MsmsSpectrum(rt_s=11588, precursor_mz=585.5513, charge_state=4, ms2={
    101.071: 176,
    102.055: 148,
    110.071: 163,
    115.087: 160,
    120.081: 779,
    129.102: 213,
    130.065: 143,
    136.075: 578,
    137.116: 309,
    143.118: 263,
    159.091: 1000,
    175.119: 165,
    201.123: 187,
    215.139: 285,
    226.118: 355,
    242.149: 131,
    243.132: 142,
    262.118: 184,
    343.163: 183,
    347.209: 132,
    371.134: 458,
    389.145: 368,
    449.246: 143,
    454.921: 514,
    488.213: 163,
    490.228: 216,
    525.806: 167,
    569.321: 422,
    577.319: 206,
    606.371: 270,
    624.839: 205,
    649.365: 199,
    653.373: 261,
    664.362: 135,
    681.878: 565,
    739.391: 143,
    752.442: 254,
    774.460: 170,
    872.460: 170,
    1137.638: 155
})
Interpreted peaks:
| m/z | ion |
|---|---|
| 175.119 | y1 +R |
| 653.373 | y5 |
| 752.442 | y6 +V |
| 525.806 | y10^2 |
| 1137.638 | y11 +S |
| 569.321 | y11^2 |
| 681.878 | y13^2 +PQ |
| 454.921 | y13^3 |
| 739.391 | y14^2 +D |
| 389.145 | b3 +DSW |
| 488.213 | b4 +V |
| 624.839 | y12-17^2 |
| 371.134 | b3-18 |
| 215.139 | int. EI-28 |
| 226.118 | int. PQ |
| 242.149 | int. AAV |
| 243.132 | int. EI |
| 262.118 | int. FGG |
| 343.163 | int. GGID |
| 101.071 | immonium Q |
| 102.055 | immonium E |
| 110.071 | immonium H |
| 120.081 | immonium F |
| 159.091 | immonium W |
Rank 1: DSWVFGGIDPQSGAAVVHEIVR [very likely, 90%]
Monoisotopic mass: 2338.1706 Da
Intensity explained: 68%
Cleavages seen: 9 of 21
Taxon: Homo sapiens
Precursor neutral mass: 2338.176 Da

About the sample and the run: Source species: Homo sapiens. The proteins were cleaved with trypsin. Ions fragmented via HCD.